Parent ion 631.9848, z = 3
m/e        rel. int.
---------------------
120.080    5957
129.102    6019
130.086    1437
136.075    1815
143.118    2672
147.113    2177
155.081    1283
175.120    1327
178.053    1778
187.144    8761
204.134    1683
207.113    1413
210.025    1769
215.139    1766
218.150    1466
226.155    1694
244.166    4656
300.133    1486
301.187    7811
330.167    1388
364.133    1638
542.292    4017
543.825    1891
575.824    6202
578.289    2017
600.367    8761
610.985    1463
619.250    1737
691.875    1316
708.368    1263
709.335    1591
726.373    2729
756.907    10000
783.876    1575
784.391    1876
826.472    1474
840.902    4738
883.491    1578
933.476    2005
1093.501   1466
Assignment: FSM(+15.99)PGFKAEGPE(+57.02)VSLPK, 30%
Annotated peaks: Imm-F 120.080, y1-H2O+ 129.102, y1-NH3+ 130.086, y1+ 147.113, a2+ 207.113, y2-H2O+ 226.155, y2+ 244.166, b3-H2O+ 364.133, y10++ 542.292, y14++ 756.907, y7+ 826.472, y8+ 883.491

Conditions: Sample: Mus musculus. Conditions of this sample: material: keratinocytes; genotype: Cre-inducible TurboID-MAP3K1 transgenic. Digestion: trypsin. MS instrument: Orbitrap Eclipse | fragmentation: HCD.